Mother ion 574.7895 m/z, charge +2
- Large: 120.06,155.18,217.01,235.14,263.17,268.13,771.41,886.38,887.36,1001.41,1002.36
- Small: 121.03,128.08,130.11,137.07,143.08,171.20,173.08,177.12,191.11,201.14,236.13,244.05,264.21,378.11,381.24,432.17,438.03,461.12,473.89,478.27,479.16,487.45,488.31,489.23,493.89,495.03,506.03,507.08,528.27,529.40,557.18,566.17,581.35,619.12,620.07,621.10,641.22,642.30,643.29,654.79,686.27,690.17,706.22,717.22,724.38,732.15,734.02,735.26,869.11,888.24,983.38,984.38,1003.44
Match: FDDENFILK(+8.01)
Reliability: secure
Next best: none in contention
PTMs: a heavy SILAC label on K9
Chemical formula: C47[13C]6H77N9[15N]2O17
Calculated mass: 1147.5641 Da
Precursor mass error: +0.3 ppm
Bond coverage: 8 of 8
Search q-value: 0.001
Stretches of unproven order: none
Assignments: [(137.07, "y1-H2O"), (155.18, "y1"), (235.14, "a2"), (263.17, "b2"), (268.13, "y2"), (378.11, "b3"), (381.24, "y3"), (528.27, "y4"), (621.10, "b5"), (642.30, "y5"), (771.41, "y6"), (886.38, "y7"), (887.36, "y7 isotope"), (983.38, "y8-H2O"), (1001.41, "y8"), (1002.36, "y8 isotope")]

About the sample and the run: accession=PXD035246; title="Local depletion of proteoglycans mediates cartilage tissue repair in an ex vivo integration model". Sample source (organism): Sus scrofa domesticus. Sample details: material: articular cartilage explant; medium: SILAC DMEM with 10% dialyzed FBS, heavy arginine and lysine. Digested with trypsin. Setup: Orbitrap Fusion Lumos, HCD. Fragments were measured at unit resolution, so match them within 0.5 m/z.